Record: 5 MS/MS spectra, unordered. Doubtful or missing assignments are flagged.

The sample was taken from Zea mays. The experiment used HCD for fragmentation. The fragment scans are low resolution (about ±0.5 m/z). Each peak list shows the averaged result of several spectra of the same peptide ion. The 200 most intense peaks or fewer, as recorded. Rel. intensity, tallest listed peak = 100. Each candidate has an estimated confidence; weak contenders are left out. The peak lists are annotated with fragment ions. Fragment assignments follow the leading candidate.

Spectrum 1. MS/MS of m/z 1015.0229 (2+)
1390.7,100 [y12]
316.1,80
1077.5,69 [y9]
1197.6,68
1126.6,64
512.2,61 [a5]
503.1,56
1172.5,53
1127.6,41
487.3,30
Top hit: AFGYTVEALEM[Oxidation]LLLPM[Oxidation]AK
Chance of being right: 60%

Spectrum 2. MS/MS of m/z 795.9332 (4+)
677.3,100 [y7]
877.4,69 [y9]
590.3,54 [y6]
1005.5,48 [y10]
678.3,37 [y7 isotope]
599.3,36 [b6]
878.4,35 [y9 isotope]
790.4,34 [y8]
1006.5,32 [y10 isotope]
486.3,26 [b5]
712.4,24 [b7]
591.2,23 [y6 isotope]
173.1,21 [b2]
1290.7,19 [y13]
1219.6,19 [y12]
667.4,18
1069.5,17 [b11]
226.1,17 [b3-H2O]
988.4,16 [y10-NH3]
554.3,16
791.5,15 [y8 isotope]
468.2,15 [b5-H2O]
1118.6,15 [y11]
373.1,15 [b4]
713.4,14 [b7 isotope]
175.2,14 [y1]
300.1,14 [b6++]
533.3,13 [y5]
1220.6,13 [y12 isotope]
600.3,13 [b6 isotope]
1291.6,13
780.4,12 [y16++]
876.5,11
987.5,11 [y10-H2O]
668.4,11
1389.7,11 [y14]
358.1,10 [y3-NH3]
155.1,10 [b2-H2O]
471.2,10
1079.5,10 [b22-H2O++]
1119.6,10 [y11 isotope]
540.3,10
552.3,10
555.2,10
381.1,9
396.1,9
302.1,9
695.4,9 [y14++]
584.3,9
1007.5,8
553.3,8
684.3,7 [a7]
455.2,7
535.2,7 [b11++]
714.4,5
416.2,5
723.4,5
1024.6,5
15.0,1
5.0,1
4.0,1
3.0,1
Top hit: ATAELLLGADNPVIN[Deamidated]QGLVATLQSLSGTGSLR
Chance of being right: 45%
Runners-up: ATAELLLGADNPVINQ[Deamidated]GLVATLQSLSGTGSLR, 30%; ATAELLLGADN[Deamidated]PVINQGLVATLQSLSGTGSLR, 25%
Same sequence; the site is what is uncertain.

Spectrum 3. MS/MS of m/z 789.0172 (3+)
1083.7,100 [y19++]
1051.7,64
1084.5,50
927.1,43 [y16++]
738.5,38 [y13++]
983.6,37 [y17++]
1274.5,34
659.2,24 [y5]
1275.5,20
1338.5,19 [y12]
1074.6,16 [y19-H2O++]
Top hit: AQAELVDYHGSGM[Oxidation]SIMEMSHR
Chance of being right: 45%
Runners-up: AQAELVDYHGSGMSIM[Oxidation]EMSHR, 30%; AQAELVDYHGSGMSIMEM[Oxidation]SHR, 15%
Same sequence; the site is what is uncertain.

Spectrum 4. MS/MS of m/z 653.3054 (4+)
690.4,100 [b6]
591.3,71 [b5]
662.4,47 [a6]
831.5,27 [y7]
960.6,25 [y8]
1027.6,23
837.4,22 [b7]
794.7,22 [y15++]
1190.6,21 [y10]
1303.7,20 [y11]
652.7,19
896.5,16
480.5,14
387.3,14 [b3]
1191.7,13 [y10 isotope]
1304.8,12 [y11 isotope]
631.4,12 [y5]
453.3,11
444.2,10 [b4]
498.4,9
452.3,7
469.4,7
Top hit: DRDGFVM[Oxidation]GEGAGVLVMESLEHAM[Oxidation]K
Chance of being right: 70%
Runners-up: DRDGFVM[Oxidation]GEGAGVLVM[Oxidation]ESLEHAMK, 10%; DRDGFVMGEGAGVLVM[Oxidation]ESLEHAM[Oxidation]K, 10%
Same sequence; the site is what is uncertain.

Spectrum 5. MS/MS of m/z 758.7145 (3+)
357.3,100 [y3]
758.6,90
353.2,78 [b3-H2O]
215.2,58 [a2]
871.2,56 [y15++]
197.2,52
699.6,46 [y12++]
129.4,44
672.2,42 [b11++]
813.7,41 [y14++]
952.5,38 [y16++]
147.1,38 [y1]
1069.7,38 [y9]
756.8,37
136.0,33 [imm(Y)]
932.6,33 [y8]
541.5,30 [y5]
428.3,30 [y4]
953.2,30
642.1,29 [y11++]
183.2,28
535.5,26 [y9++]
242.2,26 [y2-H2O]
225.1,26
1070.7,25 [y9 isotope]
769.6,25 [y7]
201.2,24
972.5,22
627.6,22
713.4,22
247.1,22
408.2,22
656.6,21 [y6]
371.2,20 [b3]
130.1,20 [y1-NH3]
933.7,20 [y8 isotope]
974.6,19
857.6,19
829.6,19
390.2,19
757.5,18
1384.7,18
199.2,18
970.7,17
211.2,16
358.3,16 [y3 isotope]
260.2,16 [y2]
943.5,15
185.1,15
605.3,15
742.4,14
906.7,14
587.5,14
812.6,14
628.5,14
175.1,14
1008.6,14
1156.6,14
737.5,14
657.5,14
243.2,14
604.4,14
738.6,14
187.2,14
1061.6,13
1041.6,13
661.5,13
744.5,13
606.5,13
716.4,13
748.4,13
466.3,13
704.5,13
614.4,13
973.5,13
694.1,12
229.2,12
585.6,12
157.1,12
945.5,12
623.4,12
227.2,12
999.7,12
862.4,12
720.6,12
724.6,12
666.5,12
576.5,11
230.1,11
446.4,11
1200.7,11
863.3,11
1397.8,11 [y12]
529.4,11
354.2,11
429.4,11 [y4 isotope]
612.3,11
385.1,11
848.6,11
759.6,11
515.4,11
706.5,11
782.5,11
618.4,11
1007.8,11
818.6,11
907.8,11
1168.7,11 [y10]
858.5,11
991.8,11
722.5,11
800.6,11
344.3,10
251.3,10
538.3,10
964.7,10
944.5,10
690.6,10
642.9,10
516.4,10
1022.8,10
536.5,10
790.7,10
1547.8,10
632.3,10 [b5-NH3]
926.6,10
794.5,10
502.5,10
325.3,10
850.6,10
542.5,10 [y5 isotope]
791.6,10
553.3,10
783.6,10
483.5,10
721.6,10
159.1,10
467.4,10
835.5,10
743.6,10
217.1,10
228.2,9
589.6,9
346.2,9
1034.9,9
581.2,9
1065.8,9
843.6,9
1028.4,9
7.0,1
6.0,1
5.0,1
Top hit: ELQYDLDN[Deamidated]NVHYLDIAPLK
Chance of being right: 50%
Runners-up: ELQYDLDNN[Deamidated]VHYLDIAPLK, 50%
Same sequence; the site is what is uncertain.